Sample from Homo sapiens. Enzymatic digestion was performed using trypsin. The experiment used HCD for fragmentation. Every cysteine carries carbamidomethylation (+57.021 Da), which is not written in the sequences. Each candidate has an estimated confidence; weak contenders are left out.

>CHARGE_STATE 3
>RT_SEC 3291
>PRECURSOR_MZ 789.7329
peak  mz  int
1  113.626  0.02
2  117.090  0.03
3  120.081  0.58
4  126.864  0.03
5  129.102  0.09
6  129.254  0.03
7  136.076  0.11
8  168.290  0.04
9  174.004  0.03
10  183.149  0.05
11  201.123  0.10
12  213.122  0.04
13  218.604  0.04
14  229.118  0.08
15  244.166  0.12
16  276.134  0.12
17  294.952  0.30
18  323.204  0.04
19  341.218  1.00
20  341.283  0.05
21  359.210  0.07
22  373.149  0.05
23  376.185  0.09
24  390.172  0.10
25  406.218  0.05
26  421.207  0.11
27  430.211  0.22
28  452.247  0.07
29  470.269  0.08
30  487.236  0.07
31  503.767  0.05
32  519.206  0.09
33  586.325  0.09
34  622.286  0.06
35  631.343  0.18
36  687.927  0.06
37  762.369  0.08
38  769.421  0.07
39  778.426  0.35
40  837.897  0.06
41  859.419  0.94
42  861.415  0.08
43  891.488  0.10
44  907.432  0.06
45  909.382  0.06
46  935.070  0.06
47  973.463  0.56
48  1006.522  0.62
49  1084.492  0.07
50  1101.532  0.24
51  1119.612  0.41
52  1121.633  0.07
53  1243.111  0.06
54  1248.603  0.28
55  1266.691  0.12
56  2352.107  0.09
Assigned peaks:
244.166,y2
341.218,y3
470.269,y4
762.369,y6
859.419,y7
430.211,y7++
973.463,y8
487.236,y8++
1101.532,y9
1248.603,y10
421.207,b3
631.343,b5
778.426,b6
891.488,b7
1006.522,b8
503.767,b8++
1119.612,b9
1266.691,b10
129.102,y1-H2O
452.247,y4-H2O
1084.492,y9-NH3
201.123,LD-CO internal
229.118,LD internal
276.134,FQ internal
376.185,FLD internal
519.206,PYEE internal
586.325,PIFLD internal
120.081,imm(F)
136.076,imm(Y)
Candidate: KYEPIFLDIFQNPYEEPPK [confident, 99%]
Modified residues: none; Calculated monoisotopic mass: 2366.1835 Da; Mass error: -2.8 ppm; Intensity explained: 81%; Bond coverage: 13 of 18; From protein: Retinoblastoma-like protein 1 (RBL1, P28749); Residues: 138-156; Protein's organism: Homo sapiens; Stretches of unproven order: K1-E3, P4-I5, Y14-E15, P18-K19